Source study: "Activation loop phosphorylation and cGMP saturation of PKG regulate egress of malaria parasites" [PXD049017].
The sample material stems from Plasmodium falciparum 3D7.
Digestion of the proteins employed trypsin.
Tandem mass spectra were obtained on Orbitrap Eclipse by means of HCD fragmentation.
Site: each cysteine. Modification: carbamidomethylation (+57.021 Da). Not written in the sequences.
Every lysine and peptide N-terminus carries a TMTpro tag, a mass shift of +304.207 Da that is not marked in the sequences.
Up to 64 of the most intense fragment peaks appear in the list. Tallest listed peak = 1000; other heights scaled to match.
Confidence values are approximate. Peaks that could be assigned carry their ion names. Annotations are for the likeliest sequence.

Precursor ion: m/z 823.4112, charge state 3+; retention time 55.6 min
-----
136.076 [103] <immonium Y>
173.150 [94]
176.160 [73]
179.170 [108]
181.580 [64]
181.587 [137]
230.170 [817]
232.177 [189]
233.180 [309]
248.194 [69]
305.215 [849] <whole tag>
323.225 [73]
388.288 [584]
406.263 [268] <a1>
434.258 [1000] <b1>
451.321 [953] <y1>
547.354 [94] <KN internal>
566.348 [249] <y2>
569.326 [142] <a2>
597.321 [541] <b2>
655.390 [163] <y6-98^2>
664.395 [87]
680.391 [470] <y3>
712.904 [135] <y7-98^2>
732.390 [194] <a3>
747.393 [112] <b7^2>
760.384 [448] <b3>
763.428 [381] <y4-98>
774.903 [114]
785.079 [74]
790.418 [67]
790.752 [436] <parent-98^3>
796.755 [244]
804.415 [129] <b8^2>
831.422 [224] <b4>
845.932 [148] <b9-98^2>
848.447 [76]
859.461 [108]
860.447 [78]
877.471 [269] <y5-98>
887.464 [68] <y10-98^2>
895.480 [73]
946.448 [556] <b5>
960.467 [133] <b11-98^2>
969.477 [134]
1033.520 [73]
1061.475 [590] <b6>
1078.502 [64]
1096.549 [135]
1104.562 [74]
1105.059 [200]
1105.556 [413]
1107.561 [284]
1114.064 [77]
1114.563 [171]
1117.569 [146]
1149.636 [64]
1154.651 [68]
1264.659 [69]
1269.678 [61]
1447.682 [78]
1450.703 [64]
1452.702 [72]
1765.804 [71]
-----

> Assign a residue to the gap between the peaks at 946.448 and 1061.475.
Peak-to-peak difference 115.027; matches aspartate (D), residue mass 115.027.

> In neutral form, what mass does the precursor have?
2467.212 Da, i.e. (m/z − 1.00728) × 3.

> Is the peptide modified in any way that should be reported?
Yes. Modification list: phosphorylation on T9.

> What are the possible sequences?
EYYADDKNT(ph)NDK [0.99]

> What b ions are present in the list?
b1, b2, b3, b4, b5, b6, b7 and b8.

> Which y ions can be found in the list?
y1, y2 and y3.

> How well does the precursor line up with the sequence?
The error is +1.1 ppm relative to the theoretical m/z of 823.4103.

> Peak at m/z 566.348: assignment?
The signal at m/z 566.348 corresponds to y2, namely the last 2 residues (DK), charge 1+.